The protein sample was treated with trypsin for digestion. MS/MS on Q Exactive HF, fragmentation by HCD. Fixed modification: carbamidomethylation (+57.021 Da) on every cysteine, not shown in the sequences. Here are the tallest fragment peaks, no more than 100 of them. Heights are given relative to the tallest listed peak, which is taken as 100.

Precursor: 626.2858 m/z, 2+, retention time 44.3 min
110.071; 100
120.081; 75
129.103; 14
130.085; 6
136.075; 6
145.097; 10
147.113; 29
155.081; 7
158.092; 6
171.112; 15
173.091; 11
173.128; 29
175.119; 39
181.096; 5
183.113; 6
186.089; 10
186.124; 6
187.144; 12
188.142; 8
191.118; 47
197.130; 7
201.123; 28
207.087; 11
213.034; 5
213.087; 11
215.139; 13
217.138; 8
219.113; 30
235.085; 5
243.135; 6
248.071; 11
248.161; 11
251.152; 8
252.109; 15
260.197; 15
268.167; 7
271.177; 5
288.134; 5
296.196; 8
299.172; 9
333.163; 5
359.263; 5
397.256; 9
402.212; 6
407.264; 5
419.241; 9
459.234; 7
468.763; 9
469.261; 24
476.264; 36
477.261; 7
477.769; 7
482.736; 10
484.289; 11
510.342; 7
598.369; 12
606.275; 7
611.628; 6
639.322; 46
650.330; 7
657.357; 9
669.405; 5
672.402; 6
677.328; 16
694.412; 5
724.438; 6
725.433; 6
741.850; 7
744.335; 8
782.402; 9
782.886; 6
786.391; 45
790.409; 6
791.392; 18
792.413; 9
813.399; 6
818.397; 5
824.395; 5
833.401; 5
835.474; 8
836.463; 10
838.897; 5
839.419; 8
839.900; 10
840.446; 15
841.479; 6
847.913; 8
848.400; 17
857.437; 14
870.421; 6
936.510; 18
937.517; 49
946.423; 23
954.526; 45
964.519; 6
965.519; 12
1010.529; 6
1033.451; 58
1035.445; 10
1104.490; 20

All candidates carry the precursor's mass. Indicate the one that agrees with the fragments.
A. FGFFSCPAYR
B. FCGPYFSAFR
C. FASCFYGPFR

Candidate C. The counts of b and y ions that match are 2 for A, 2 for B and 9 for C.

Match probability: 0.99
Annotated peaks: [(120.08, "imm(F)"), (136.08, "imm(Y)"), (158.09, "y1-17"), (175.12, "y1"), (191.12, "a2"), (219.11, "b2"), (288.13, "b3-18"), (402.21, "y3-17"), (419.24, "y3"), (459.23, "y4-17"), (476.26, "y4"), (639.32, "y5"), (786.39, "y6"), (946.42, "y7"), (1033.45, "y8"), (1104.49, "y9")]